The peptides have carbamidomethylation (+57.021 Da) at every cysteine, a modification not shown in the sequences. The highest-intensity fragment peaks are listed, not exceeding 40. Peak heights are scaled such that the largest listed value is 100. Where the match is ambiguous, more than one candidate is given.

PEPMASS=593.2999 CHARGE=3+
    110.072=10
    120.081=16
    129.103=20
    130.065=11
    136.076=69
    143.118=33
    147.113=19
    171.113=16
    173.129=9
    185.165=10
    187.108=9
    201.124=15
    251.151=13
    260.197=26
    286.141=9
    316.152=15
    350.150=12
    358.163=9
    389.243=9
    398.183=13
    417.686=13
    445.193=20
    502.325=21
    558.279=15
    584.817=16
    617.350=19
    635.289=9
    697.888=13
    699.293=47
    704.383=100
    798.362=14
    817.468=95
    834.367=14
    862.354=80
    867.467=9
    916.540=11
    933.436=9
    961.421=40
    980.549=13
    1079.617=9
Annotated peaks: 110.072 (H immonium), 129.103 (y1-H2O), 136.076 (Y immonium), 147.113 (y1), 173.129 (int LS-CO), 201.124 (int LS), 251.151 (b2), 260.197 (y2), 316.152 (int LSD), 350.150 (b5++), 358.163 (int DIE), 389.243 (y3), 398.183 (b3), 445.193 (int SDIE), 502.325 (y4), 617.350 (y5), 699.293 (b5), 704.383 (y6), 798.362 (b6-CH4SO), 817.468 (y7), 834.367 (a6), 862.354 (b6), 916.540 (y8), 933.436 (a7), 961.421 (b7)
Possible identities:
1. LHM[+15.9949]WDYVLSDIEIK: 0.99
Molecular formula: C82H124N18O24S | Precursor error: +1.2 ppm | Backbone bonds with an ion: 11 of 13 | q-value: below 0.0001
Looks chimeric with: GLDVDSLVIEHIQVNK, charge 3, m/z 593.66; its peaks: 171.113 (b2), 286.141 (b3), 867.467 (y7), 980.549 (y8), 1079.617 (y9)

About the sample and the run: The sample originates from Scophthalmus maximus. Recorded for this sample: material: liver lipid droplets; time: 48 hours post-injection; treatment: PBS injection (control). The digesting enzyme was trypsin. Precursors were fragmented using HCD; instrument: Q Exactive HF.